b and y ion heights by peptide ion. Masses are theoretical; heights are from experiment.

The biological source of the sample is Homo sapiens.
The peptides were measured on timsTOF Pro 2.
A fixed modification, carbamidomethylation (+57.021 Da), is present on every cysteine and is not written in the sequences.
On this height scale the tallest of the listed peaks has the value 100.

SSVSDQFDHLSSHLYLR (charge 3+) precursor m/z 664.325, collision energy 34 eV
438.240 <53> "y7(2+)", 451.266 <50> "y3", 564.350 <39> "y4"
620.825 <58> "y10(2+)", 694.359 <33> "y11(2+)", 701.409 <13> "y5"
788.441 <27> "y6", 815.902 <45> "y13(2+)", 859.418 <100> "y14(2+)"
875.473 <50> "y7", 908.952 <65> "y15(2+)", 988.557 <33> "y8"
1125.616 <36> "y9", 1240.643 <46> "y10"

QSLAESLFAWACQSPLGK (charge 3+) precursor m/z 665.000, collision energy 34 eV
414.271 <67> "y4", 501.303 <56> "y5", 523.758 <100> "y9(2+)"
629.362 <47> "y6", 729.378 <56> "b7", 789.392 <77> "y7"
860.429 <63> "y8", 876.446 <48> "b8", 1046.509 <53> "y9"

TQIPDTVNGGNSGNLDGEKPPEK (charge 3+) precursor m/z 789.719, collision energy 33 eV
230.114 <40> "b2", 343.198 <82> "b3", 470.261 <27> "y4"
598.356 <38> "y5", 656.325 <53> "b6", 749.860 <100> "y15(2+)"
755.393 <71> "b7", 784.420 <64> "y7"

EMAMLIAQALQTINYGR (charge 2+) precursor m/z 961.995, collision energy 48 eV
232.140 <42> "y2", 261.090 <40> "b2", 332.127 <24> "b3"
463.168 <83> "b4", 509.247 <78> "y4", 576.252 <100> "b5"
622.331 <20> "y5", 689.336 <42> "b6", 723.378 <54> "y6"
760.373 <34> "b7", 851.437 <65> "y7", 888.432 <20> "b8"
959.469 <24> "b9", 964.521 <41> "y8", 1035.558 <47> "y9"
1163.617 <22> "y10", 1234.654 <42> "y11", 1347.738 <14> "y12"
1460.822 <14> "y13"

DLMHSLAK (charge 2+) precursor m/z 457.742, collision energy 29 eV
418.266 <39> "y4", 497.218 <43> "b4", 555.325 <100> "y5"
584.250 <55> "b5", 686.365 <39> "y6", 697.334 <40> "b6"
768.371 <28> "b7"

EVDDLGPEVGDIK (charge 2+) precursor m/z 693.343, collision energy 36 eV
229.118 <9> "b2", 260.197 <18> "y2", 344.145 <11> "b3"
375.224 <15> "y3", 432.245 <29> "y4", 459.172 <27> "b4"
531.314 <42> "y5", 572.256 <7> "b5", 629.278 <8> "b6"
660.356 <10> "y6", 726.330 <8> "b7", 757.409 <44> "y7"
814.430 <100> "y8", 855.373 <8> "b8", 927.515 <24> "y9"
954.441 <5> "b9", 1011.463 <7> "b10", 1042.542 <21> "y10"
1126.490 <8> "b11", 1157.568 <14> "y11"

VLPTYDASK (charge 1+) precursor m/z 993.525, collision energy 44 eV
420.209 <80> "y4", 574.324 <55> "b5", 583.272 <55> "y5"
781.373 <100> "y7", 847.420 <66> "b8"

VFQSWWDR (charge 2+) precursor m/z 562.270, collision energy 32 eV
247.144 <58> "b2", 290.146 <78> "y2", 375.203 <33> "b3"
462.235 <15> "b4", 476.225 <42> "y3", 662.305 <70> "y4"
749.337 <100> "y5", 877.395 <36> "y6", 1024.464 <20> "y7"

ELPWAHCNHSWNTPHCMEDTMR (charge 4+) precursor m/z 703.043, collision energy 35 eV
407.207 <100> "y3", 782.317 <99> "y6", 832.834 <80> "y13(2+)"
942.348 <46> "y7", 1079.407 <43> "y8", 1145.495 <42> "b9"
1176.459 <59> "y9"

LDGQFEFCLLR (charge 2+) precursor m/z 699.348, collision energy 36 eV
414.198 <51> "b4", 561.267 <63> "b5", 561.318 <69> "y4"
708.386 <66> "y5", 837.378 <40> "b7", 837.429 <100> "y6"
984.497 <31> "y7", 1112.556 <41> "y8", 1169.577 <40> "y9"
1284.604 <47> "y10"

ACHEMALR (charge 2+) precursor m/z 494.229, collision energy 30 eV
359.240 <43> "y3", 369.134 <58> "b3", 490.281 <100> "y4"
498.177 <47> "b4", 619.323 <77> "y5", 629.217 <52> "b5"
756.382 <38> "y6", 916.413 <26> "y7"